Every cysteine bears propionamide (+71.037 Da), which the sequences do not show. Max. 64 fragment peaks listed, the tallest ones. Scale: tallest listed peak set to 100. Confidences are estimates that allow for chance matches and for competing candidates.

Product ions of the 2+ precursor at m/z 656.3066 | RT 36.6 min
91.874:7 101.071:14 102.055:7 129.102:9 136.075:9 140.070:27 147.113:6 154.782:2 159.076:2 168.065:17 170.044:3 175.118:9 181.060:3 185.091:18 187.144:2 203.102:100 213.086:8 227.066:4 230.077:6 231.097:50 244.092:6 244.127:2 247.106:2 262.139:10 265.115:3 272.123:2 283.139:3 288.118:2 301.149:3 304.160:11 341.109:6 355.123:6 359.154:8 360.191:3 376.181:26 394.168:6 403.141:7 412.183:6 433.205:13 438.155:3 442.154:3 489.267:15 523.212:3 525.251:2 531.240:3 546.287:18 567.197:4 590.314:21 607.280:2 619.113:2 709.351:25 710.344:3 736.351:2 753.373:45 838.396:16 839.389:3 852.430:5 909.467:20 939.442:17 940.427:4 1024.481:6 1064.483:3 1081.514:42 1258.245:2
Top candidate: TEGDGVYTLNDK (prob. 0.99)
Modifications: none; Monoisotopic mass: 1310.5990 Da; Error: -0.3 ppm; Cleavages seen: 10 of 11; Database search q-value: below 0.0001; Neutral mass: 1310.599 Da; Order not shown by the fragments: T1-E2
Assigned peaks: 102.055: imm(E); 129.102: y1-18; 136.075: imm(Y); 147.113: y1; 203.102: a2; 213.086: b2-18; 230.077: ND internal; 231.097: b2; 244.127: y2-18; 247.106: YT-18 internal; 262.139: y2; 265.115: YT internal; 272.123: DGV internal; 288.118: b3; 359.154: y3-17; 376.181: y3; 403.141: b4; 442.154: b5-18; 489.267: y4; 590.314: y5; 736.351: y6-17; 753.373: y6; 852.430: y7; 909.467: y8; 1024.481: y9; 1064.483: y10-17; 1081.514: y10
Probably co-isolated: EDQTEYLEER, 2+, precursor 656.28. Ions: 175.118: y1; 304.160: y2; 433.205: y3; 546.287: y4; 709.351: y5; 838.396: y6; 939.442: y7

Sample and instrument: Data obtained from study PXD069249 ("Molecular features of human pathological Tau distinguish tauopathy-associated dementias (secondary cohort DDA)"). Species of origin: Homo sapiens. Sample conditions: material: brain tissue, Brodmann area 39; extract: sarkosyl-insoluble fraction; clinical group: progressive supranuclear palsy. Protease for the digest: trypsin. The spectra come from Q Exactive HF, and fragmentation was by HCD.